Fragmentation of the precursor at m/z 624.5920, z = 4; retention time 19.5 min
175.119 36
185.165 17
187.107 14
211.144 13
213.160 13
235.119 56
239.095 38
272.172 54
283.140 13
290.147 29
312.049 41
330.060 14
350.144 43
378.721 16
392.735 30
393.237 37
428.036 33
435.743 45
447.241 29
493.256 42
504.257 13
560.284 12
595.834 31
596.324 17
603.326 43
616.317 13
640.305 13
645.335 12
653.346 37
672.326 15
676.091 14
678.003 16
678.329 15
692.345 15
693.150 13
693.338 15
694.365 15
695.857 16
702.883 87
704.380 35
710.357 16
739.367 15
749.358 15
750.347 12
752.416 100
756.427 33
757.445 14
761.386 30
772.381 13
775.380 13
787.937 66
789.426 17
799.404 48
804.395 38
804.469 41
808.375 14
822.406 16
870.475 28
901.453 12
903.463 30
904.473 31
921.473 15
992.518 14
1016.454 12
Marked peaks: [(504.257, "b_5-H2O"), (595.834, "b_12(2+)"), (603.326, "b_6-H2O"), (653.346, "b_13(2+)"), (694.365, "y_13-NH3(2+)"), (702.883, "y_13(2+)"), (704.380, "y_20(3+)"), (752.416, "y_14(2+)"), (787.937, "y_15(2+)"), (789.426, "y_23(3+)"), (804.395, "b_8-H2O"), (804.469, "y_7"), (822.406, "b_8"), (903.463, "b_9-H2O"), (904.473, "b_9-H2O+i"), (921.473, "b_9"), (992.518, "b_10")]
Shortlist:
- EAALHVSNVAVVDSNGKPTRVGFK: fairly confident
Elemental formula: C109H179N33O34 | Cleavages seen: 9 of 23 | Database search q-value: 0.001 | Organism: Caulobacter vibrioides | Observed mass: 2494.339 Da | Stretches of unproven order: A2-L4, H5-N8, S14-K17, P18-K24

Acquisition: Sampled organism(s): Caulobacter vibrioides NA1000. Conditions of this sample: strain: NA1000; material: cells; genotype: wild type; time: exponential phase; medium: PYE; extract: SCX fraction, IMAC phosphopeptide enrichment. The peptides come from proteins digested with trypsin. Acquisition: HCD on Q Exactive.